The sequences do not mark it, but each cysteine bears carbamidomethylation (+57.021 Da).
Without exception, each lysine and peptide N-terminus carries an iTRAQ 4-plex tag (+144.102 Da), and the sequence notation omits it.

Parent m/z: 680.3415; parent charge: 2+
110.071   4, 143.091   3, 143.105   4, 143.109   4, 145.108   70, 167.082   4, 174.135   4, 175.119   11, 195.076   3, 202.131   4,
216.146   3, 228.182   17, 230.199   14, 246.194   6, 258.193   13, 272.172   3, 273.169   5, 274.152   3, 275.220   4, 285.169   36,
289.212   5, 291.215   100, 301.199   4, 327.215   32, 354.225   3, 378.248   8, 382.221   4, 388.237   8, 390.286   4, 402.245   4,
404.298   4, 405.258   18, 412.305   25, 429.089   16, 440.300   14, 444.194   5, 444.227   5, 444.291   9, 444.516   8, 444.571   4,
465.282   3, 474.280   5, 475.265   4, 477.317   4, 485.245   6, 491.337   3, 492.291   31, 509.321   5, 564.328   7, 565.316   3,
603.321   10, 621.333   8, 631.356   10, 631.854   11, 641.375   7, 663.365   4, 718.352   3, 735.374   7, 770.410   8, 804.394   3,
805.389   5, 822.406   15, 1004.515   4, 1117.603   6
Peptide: IS[Phospho]LSNESNK - high
Mods: phosphorylation on S2
Chemical formula: C48[13C]6H95N14[15N]2O22P
Theoretical neutral mass: 1358.6686 Da
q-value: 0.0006
From protein: Glycogen phosphorylase, liver form (PYGL, P06737)
Residues: 835-843
Observed mass: 1358.668 Da
Order not fixed by the main ion series: S2-L3
Peak labels:
y1	291.215
y2	405.258
y3	492.291
y4	621.333
y5	735.374
y6	822.406
b1	258.193
y3-H2O	474.280
y3-NH3	475.265
y4-H2O	603.321
y5-NH3	718.352
y6-H2O	804.394
y6-NH3	805.389
y8-H3PO4	1004.515
b2-H3PO4	327.215
b3-H3PO4	440.300
b5-H3PO4	641.375
b6-H3PO4	770.410
a1	230.199
parent-H3PO4^2	631.356
cleaved tag	145.108
parent-H3PO4^2 isotope	631.854

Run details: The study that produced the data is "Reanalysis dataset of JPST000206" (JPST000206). Source organism: Homo sapiens. Conditions of this sample: strain: HCT116; material: cells; extract: IMAC phosphopeptide enrichment; itraq mix: metastatic clone (116, 117) and non-metastatic parent clone (114, 115). Digest: trypsin. Measured on LTQ Orbitrap Velos.